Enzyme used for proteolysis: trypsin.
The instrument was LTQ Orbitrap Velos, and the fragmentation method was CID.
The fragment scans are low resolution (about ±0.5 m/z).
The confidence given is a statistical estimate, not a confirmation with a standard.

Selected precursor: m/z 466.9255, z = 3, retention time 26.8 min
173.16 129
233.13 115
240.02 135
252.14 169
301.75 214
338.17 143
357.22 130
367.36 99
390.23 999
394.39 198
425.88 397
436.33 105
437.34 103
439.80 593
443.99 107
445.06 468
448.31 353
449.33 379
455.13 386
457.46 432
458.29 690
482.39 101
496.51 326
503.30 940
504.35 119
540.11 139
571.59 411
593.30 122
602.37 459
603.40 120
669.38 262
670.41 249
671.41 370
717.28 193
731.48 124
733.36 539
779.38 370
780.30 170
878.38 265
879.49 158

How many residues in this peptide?
Its length is 13 residues.

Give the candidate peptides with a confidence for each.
{"EKPQQGEVISVGK": 0.99}

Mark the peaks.
- b2-H2O, 240.02
- y5++, 252.14
- y6++, 301.75
- b3-NH3, 338.17
- y7-H2O++, 357.22
- y4, 390.23
- y5, 503.30
- y5 13C, 504.35
- y11++, 571.59
- b5-H2O, 593.30
- y6, 602.37
- y6 13C, 603.40
- y7, 731.48
- b8-H2O, 878.38
- b8-H2O 13C, 879.49